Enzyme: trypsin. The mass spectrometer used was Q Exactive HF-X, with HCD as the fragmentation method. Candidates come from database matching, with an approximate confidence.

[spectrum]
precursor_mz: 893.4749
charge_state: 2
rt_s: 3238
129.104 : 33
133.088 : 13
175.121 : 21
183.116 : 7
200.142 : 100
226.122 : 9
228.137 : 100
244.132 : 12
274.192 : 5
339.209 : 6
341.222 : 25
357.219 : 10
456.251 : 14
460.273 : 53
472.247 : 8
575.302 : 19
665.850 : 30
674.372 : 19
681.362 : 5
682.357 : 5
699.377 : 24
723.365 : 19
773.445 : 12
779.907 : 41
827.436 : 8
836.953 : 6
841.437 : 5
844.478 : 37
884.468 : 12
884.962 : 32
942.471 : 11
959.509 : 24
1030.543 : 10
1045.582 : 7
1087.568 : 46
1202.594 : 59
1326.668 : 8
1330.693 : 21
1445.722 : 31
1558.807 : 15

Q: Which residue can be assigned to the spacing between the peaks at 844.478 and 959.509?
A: A difference of 115.031 is observed; it matches aspartate (D), residue mass 115.027.

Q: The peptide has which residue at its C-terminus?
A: Arginine, written R.

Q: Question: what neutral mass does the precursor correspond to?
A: Subtract 1.00728 from the m/z and multiply the result by 2: 1784.935 Da.

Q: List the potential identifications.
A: NILDKDGADAVVDWVR
Estimated probability: 0.99

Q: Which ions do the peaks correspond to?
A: 200.142 = a2, 228.137 = b2, 1202.594 = y11, 460.273 = y3, 1087.568 = y10, 779.907 = y14^2, 844.478 = y7, 884.962 = precursor-NH3^2, 1445.722 = y13, 665.850 = y12^2, 341.222 = b3, 959.509 = y8, 699.377 = b6, 1330.693 = y12, 175.121 = y1, 674.372 = y5, 723.365 = y13^2, 575.302 = y4, 1558.807 = y14, 456.251 = b4, 244.132 = internal-DK, 773.445 = y6, 884.468 = precursor-H2O^2, 942.471 = b9, 357.219 = internal-LDK, 1030.543 = y9, 472.247 = internal-LDKD, 827.436 = b8, 1326.668 = b13, 274.192 = y2, 681.362 = b6-H2O, 682.357 = b6-NH3

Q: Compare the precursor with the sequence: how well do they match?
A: The deviation from the calculated m/z of 893.4601 is +16.5 ppm.